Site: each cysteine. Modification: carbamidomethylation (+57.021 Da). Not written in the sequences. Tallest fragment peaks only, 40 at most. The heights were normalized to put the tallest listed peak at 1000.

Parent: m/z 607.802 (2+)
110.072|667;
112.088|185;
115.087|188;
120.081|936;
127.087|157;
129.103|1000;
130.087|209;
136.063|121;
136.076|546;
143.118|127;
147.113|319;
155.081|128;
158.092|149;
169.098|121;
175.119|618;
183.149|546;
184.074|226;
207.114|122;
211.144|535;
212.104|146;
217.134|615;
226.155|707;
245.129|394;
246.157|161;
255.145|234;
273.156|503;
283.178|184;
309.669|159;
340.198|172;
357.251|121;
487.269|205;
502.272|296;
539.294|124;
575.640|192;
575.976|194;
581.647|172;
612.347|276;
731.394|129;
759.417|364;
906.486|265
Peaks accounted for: 147.113 [y1], 211.144 [b2], 129.103 [y1-18], 130.087 [y1-17], 273.156 [y3-98], 612.347 [y7-98], 759.417 [y8-98], 906.486 [y9-98], 502.272 [y10-98^2+], 340.198 [b3-18], 487.269 [b4-18], 183.149 [a2], 212.104 [internal-GGP], 283.178 [internal-GPK], 120.081 [F immonium]
Candidates: {"LPFFGGPKS[Phospho]GK": "99%"}
PTMs: phosphorylation on S9 | Molecular formula: C55H84N13O16P | Monoisotopic mass: 1213.5897 Da | Backbone bonds with an ion: 2 of 10 | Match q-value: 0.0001 | Observed mass: 1213.589 Da

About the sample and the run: The sample material stems from Neurospora crassa. Sample details: strain: FGSC 2489; genotype: wild type; medium: Vogel's salts, pre-grown on 2% sucrose; treatment: glucomannodextrins; dose: 2 mM; time: 2 minute; extract: IMAC phosphopeptide enrichment. The protease used was trypsin. Measurements were performed with Q Exactive as the instrument.